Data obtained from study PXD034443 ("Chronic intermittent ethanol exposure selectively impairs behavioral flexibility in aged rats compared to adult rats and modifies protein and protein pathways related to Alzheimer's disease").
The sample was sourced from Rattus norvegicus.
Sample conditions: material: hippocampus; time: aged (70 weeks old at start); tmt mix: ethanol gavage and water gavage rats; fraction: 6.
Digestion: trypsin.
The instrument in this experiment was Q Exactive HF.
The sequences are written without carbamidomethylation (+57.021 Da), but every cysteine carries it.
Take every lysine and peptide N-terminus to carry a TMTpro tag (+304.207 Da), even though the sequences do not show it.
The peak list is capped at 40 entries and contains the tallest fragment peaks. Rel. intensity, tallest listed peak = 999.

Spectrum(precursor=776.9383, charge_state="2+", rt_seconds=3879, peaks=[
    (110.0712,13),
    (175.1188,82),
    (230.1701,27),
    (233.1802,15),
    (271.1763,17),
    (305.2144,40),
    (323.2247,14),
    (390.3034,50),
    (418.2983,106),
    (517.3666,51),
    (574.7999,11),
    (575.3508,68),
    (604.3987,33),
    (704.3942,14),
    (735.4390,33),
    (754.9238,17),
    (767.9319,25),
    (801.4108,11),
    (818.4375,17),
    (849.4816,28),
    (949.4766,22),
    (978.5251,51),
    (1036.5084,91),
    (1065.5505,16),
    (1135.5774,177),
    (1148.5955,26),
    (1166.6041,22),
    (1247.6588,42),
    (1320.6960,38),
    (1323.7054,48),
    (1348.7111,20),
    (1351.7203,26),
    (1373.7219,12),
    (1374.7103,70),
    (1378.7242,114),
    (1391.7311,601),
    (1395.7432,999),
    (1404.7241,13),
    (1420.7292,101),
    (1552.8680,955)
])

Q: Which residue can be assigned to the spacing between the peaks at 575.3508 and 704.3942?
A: Difference 129.0434, in line with glutamate (E) (residue mass 129.0426).

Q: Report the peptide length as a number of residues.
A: Residue count: 11.

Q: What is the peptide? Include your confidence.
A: IVSMNESTVLR (confidence 99%)

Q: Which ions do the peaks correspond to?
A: 175.1188: y1, 575.3508: y5, 704.3942: y6, 818.4375: y7, 949.4766: y8, 1036.5084: y9, 1135.5774: y10, 418.2983: b1, 517.3666: b2, 604.3987: b3, 735.4390: b4, 849.4816: b5, 978.5251: b6, 1065.5505: b7, 1166.6041: b8, 271.1763: y2-17, 801.4108: y7-17, 1148.5955: b8-18, 1247.6588: b9-18, 390.3034: a1, 767.9319: parent-18^2, 1552.8680: parent, 305.2144: tag ion

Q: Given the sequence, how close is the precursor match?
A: Theoretical m/z = 776.9380, thus error = +0.3 ppm.